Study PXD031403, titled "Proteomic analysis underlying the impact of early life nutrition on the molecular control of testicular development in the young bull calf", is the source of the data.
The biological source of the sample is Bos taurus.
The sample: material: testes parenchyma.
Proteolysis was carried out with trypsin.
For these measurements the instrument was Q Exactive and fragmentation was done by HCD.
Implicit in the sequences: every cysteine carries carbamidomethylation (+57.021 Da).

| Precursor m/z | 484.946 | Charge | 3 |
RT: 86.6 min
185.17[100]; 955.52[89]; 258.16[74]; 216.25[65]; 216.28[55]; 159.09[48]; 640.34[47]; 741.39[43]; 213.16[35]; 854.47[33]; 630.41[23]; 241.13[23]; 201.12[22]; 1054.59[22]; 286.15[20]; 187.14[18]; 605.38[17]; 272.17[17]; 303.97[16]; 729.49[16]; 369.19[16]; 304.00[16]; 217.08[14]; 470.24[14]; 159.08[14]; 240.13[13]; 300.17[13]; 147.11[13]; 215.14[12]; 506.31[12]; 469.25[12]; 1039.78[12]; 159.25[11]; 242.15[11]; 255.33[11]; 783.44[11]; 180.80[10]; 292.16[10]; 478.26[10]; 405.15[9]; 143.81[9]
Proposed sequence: VLWVTLTGIEGHK
Confidence: 99%
Mods: none
Theoretical neutral mass: 1451.8136 Da
Bonds covered: 9 of 12
Stretches of unproven order: V1-L2, E10-H12
Identified fragments:
y1	147.11
y4	470.24
y5²⁺	292.16
y6	640.34
y7	741.39
y8	854.47
y9	955.52
y9²⁺	478.26
y10	1054.59
b2	213.16
y9-H2O²⁺	469.25
a2	185.17
int. TG	159.08
int. TL-CO	187.14
int. VT	201.12
int. TL	215.14
int. WV-CO	258.16
int. LW-CO	272.17
int. WV	286.15
int. LW	300.17
imm(W)	159.09